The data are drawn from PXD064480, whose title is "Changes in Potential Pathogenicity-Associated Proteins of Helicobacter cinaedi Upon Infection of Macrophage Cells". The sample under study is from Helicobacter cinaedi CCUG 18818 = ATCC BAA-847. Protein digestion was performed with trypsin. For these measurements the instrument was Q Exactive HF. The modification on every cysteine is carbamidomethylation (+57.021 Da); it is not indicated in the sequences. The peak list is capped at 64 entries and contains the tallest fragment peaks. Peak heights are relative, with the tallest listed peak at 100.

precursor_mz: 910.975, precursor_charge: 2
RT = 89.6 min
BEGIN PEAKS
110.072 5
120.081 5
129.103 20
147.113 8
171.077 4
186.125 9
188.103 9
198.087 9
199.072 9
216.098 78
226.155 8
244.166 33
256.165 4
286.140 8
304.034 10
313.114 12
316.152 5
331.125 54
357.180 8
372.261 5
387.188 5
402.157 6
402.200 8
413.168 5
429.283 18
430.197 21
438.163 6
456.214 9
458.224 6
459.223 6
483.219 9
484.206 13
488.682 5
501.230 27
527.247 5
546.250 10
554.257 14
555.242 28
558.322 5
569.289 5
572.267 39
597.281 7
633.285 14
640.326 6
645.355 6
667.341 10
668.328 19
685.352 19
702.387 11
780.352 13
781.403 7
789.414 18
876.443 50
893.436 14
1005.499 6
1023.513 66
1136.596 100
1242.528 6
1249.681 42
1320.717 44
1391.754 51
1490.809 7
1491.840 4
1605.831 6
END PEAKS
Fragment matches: imm F = 120.081; y1-H2O = 129.103; y1 = 147.113; internal-GK = 186.125; a2 = 188.103; b2-H2O = 198.087; b2-NH3 = 199.072; b2 = 216.098; y2-H2O = 226.155; y2 = 244.166; internal-AAI = 256.165; internal-DVA = 286.140; b3-H2O = 313.114; internal-TDV = 316.152; b3 = 331.125; internal-DVAA = 357.180; y3 = 372.261; internal-TDVA = 387.188; a4 = 402.200; b4-NH3 = 413.168; y4 = 429.283; b4 = 430.197; b5-H2O = 483.219; b5-NH3 = 484.206; b5 = 501.230; b6-H2O = 554.257; b6-NH3 = 555.242; y5 = 558.322; b6 = 572.267; y6 = 645.355; b7-H2O = 667.341; b7-NH3 = 668.328; b7 = 685.352; b8-NH3 = 781.403; y8 = 789.414; y9 = 876.443; y10-H2O = 1005.499; y10 = 1023.513; y11 = 1136.596; y12 = 1249.681; y13 = 1320.717; y14 = 1391.754
Peptide call: NTDVAAILFSSGSEGKPK, high, 99%
PTMs: none
Elemental formula: C79H129N21O28
Theoretical neutral mass: 1819.9316 Da
Explained intensity: 85%
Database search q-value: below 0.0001
Measured neutral mass: 1819.935 Da
Residues whose order the peaks leave open: N1-T2, S11-G12